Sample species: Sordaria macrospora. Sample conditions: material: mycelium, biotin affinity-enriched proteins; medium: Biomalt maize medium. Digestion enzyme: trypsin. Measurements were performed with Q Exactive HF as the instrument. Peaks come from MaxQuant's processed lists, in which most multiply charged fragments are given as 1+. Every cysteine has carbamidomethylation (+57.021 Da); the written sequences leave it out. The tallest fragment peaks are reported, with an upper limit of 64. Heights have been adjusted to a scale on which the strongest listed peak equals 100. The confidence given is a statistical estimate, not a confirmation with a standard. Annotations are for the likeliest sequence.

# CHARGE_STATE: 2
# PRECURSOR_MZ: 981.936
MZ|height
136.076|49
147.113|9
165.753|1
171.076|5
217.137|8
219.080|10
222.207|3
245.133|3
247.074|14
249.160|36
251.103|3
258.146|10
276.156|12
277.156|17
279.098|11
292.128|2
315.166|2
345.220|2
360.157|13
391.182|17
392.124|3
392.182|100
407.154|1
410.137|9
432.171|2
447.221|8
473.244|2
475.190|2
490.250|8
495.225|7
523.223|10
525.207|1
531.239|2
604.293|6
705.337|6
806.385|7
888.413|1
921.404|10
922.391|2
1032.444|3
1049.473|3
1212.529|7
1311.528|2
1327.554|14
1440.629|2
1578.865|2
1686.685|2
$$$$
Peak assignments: y1 at 147.113 | y2 at 276.156 | y3 at 391.182 | y4 at 490.250 | y5 at 604.293 | y6 at 705.337 | y7 at 806.385 | y8 at 921.404 | y9 at 1049.473 | y10 at 1212.529 | y11 at 1327.554 | y12 at 1440.629 | y14 at 1686.685 | b2 at 277.156 | b3 at 392.182 | b4 at 523.223 | y2-H2O at 258.146 | y9-NH3 at 1032.444 | a2 at 249.160 | a4 at 495.225 | internal MI-CO at 217.137 | internal DM-CO at 219.080 | internal MI at 245.133 | internal DM at 247.074 | internal YD-CO at 251.103 | internal YD at 279.098 | internal YQ at 292.128 | internal TNV at 315.166 | internal DMI at 360.157 | internal DYQ at 407.154 | internal YDM at 410.137 | internal DTTN at 432.171 | immonium Y at 136.076
Match: LYDMIDYQDTTNVDEK
Match confidence: firm
Other possibilities: none in contention
Modified residues: none | Theoretical neutral mass: 1961.8564 Da | Cleavages seen: 14 of 15 | Protein's organism: Sordaria macrospora | Observed mass: 1961.857 Da | Termini: one end was not made by the enzyme